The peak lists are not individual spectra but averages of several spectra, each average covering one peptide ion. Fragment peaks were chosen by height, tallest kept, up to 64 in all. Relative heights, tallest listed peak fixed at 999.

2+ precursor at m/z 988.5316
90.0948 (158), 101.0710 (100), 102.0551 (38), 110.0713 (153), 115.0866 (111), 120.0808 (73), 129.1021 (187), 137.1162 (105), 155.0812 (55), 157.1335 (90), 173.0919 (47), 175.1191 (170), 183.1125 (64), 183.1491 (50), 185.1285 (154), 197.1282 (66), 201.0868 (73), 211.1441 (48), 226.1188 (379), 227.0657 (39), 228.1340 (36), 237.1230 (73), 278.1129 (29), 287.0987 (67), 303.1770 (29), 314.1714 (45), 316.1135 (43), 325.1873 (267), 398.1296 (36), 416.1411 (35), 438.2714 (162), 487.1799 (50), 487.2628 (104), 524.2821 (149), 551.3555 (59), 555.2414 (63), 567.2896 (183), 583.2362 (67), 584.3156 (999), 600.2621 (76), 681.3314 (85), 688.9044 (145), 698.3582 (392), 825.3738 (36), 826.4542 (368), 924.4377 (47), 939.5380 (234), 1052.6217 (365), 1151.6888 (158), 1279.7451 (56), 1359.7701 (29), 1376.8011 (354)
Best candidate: IAEDGNPQVLIKNPPSQR
Confidence: high
Mods: none
Intensity explained: 78%
Backbone bonds with an ion: 13 of 17
Protein match: Glutamine transport ATP-binding protein GlnQ (glnQ, P10346)
Organism: Escherichia coli
Peaks accounted for:
m/z 101.0710: immonium Q
m/z 102.0551: immonium E
m/z 157.1335: a2
m/z 173.0919: internal AE-CO
m/z 175.1191: y1
m/z 185.1285: b2
m/z 201.0868: internal AE
m/z 226.1188: internal PQ
m/z 228.1340: internal QV
m/z 287.0987: internal DGN
m/z 303.1770: y2
m/z 314.1714: b3
m/z 316.1135: internal AED
m/z 325.1873: internal PQV
m/z 416.1411: internal EDGN
m/z 438.2714: internal PQVL
m/z 487.2628: y4
m/z 551.3555: internal PQVLI
m/z 567.2896: y5-NH3
m/z 583.2362: b6-NH3
m/z 584.3156: y5
m/z 600.2621: b6
m/z 681.3314: y6-NH3
m/z 688.9044: y12++
m/z 698.3582: y6
m/z 825.3738: b8
m/z 826.4542: y7
m/z 924.4377: b9
m/z 939.5380: y8
m/z 1052.6217: y9
m/z 1151.6888: y10
m/z 1279.7451: y11
m/z 1359.7701: y12-NH3
m/z 1376.8011: y12

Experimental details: Sample from Escherichia coli. The peptide ions were fragmented by HCD.